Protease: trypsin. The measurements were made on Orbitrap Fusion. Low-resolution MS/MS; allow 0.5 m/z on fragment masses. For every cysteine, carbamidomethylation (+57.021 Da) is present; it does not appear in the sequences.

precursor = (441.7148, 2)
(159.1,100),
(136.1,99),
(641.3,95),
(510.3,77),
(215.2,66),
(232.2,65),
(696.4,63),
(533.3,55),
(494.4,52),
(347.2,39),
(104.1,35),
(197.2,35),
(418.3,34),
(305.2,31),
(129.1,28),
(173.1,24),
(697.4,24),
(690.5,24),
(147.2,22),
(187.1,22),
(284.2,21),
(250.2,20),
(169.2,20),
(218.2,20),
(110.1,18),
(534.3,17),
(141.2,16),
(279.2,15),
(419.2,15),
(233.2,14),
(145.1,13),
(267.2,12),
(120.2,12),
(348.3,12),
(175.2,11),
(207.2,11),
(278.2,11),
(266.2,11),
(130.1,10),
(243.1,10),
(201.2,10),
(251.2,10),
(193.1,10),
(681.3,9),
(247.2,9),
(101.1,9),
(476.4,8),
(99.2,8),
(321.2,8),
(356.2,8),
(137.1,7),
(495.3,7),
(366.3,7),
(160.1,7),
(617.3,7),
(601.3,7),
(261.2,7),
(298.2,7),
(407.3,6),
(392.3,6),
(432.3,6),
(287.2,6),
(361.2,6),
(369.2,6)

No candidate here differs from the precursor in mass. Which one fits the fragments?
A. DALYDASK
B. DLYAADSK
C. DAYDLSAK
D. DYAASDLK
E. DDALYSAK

Candidate C, DAYDLSAK. Matched b and y fragment ions: 5 for A, 3 for B, 9 for C, 4 for D and 3 for E.

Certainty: 99%
Fragment annotation: y(1) = 147.2, y(2) = 218.2, y(3) = 305.2, y(4) = 418.3, y(5) = 533.3, y(5)(2+) = 267.2, y(6) = 696.4, b(2) = 187.1, y(1)-18 = 129.1, y(2)-17 = 201.2, y(3)-18 = 287.2, b(2)-18 = 169.2, a(2) = 159.1, Y immonium = 136.1, y(5) 13C = 534.3, y(6) 13C = 697.4